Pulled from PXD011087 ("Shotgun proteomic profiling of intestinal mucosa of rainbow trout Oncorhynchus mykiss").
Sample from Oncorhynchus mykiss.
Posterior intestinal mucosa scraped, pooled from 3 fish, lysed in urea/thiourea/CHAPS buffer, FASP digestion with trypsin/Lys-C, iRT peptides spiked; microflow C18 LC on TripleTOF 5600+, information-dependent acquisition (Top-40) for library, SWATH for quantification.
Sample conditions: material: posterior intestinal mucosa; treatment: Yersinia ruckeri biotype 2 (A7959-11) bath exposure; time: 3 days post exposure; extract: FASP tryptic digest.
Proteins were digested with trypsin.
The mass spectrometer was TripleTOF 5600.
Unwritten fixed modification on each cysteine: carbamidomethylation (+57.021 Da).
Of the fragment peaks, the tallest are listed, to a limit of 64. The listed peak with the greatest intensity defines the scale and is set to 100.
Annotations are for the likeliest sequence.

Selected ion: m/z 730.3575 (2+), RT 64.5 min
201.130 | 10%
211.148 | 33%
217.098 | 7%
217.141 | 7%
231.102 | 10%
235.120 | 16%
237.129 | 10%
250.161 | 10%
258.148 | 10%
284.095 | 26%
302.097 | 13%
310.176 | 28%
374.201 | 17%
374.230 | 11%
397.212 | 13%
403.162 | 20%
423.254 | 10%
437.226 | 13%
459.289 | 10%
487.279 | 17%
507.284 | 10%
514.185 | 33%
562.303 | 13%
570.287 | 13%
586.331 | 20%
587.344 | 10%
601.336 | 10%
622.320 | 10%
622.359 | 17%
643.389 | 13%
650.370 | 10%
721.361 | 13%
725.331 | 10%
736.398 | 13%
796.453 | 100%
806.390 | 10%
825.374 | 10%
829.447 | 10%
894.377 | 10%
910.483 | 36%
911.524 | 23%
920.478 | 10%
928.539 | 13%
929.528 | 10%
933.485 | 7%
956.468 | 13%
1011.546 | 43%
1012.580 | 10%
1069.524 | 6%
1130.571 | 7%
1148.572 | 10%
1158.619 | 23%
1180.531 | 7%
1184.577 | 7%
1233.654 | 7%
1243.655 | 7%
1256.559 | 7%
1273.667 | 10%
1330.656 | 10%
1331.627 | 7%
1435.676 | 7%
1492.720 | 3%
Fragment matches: y6 at 796.453 | y8 at 1011.546 | y2 at 310.176 | y9 at 1158.619 | y4 at 586.331 | precursor-H2O++ at 721.361 | b3 at 302.097 | y3 at 423.254 | y10 at 1273.667 | y11 at 1330.656
Top candidate: EGDFTNPLYLYK - 0.99
Modifications: none
Theoretical neutral mass: 1458.7031 Da
Precursor neutral mass: 1458.700 Da